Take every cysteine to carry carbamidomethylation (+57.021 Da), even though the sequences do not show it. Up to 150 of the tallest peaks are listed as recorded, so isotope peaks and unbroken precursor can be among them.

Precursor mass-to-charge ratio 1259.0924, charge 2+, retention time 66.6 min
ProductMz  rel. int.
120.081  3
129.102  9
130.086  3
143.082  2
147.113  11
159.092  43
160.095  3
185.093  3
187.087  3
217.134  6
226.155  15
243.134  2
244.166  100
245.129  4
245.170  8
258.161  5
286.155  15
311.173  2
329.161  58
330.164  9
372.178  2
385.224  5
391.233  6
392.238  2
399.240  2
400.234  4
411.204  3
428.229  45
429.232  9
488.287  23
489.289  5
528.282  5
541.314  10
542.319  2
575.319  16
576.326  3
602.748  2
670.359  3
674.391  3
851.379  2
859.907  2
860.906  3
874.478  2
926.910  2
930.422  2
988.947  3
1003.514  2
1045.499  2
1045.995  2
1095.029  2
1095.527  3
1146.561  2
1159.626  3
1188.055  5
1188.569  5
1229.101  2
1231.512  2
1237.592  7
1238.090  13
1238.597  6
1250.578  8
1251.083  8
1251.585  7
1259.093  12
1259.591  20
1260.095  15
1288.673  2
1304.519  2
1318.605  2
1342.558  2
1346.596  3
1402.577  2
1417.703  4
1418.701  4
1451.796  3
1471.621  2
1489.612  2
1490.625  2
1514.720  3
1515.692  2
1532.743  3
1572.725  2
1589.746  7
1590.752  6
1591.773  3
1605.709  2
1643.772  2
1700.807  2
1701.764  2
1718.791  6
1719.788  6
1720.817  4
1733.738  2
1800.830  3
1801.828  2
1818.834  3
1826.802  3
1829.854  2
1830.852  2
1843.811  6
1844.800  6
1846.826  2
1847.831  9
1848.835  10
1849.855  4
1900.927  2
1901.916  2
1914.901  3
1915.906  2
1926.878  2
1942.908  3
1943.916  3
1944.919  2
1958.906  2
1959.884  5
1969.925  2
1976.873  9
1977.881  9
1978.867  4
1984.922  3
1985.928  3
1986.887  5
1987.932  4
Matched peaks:
- imm(F), 120.08
- y1-H2O, 129.10
- y1-NH3, 130.09
- b1, 143.08
- y1, 147.11
- imm(W), 159.09
- imm(W) M+1, 160.10
- SP internal, 185.09
- PF-CO internal, 217.13
- y2-H2O, 226.16
- LE internal, 243.13
- y2, 244.17
- PF internal, 245.13
- y2 M+1, 245.17
- WV-CO internal, 258.16
- WV internal, 286.16
- b2, 329.16
- b2 M+1, 330.16
- LEE internal, 372.18
- y3, 391.23
- y3 M+1, 392.24
- WVL internal, 399.24
- a3, 400.23
- b3, 428.23
- b3 M+1, 429.23
- y4, 488.29
- y4 M+1, 489.29
- WVLE internal, 528.28
- b4, 541.31
- b4 M+1, 542.32
- y5, 575.32
- y5 M+1, 576.33
- b5, 670.36
- y6, 674.39
- y15-NH3^2+, 851.38
- y15^2+, 859.91
- y8, 874.48
- y17^2+, 988.95
- y9, 1003.51
- y18^2+, 1045.50
- y18^2+ M+1, 1046.00
- y19^2+, 1095.03
- y19^2+ M+1, 1095.53
- y10, 1159.63
- y20^2+, 1188.06
- precursor-NH3^2+, 1250.58
- precursor-NH3^2+ M+1, 1251.08
- precursor-NH3^2+ M+2, 1251.59
- precursor^2+, 1259.09
- precursor^2+ M+1, 1259.59
- precursor^2+ M+2, 1260.10
- y11, 1288.67
- y12, 1417.70
- y12 M+1, 1418.70
- y13-H2O, 1514.72
- y13-NH3, 1515.69
- y13, 1532.74
- y14-NH3, 1572.73
- y14, 1589.75
- y14 M+1, 1590.75
- y15-H2O, 1700.81
- y15-NH3, 1701.76
- y15, 1718.79
- y15 M+1, 1719.79
- b15-NH3, 1826.80
- y16-H2O, 1829.85
- y16-H2O M+1, 1830.85
- b15, 1843.81
- b15 M+1, 1844.80
- y16, 1847.83
- y16 M+1, 1848.84
- y17-NH3, 1959.88
- y17, 1976.87
- y17 M+1, 1977.88
Proposed peptide: [Carbamyl]-VWVLEEEGDEEREAEVSPFPK (high, 99%)
Mods: carbamylation on the N-terminus; Precursor mass error: -0.2 ppm; Cleavages seen: 19 of 20; Species: Homo sapiens; Neutral mass: 2516.170 Da

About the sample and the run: Origin (species): Homo sapiens. The sample: clinical group: histologically normal; time: adult; material: monocytes; extract: basic reversed-phase peptide fractionation; method: basic reversed-phase fractionation, LTQ Orbitrap Elite; fraction: 02. Peptides were produced with trypsin as the protease. For these spectra the fragmentation method was HCD.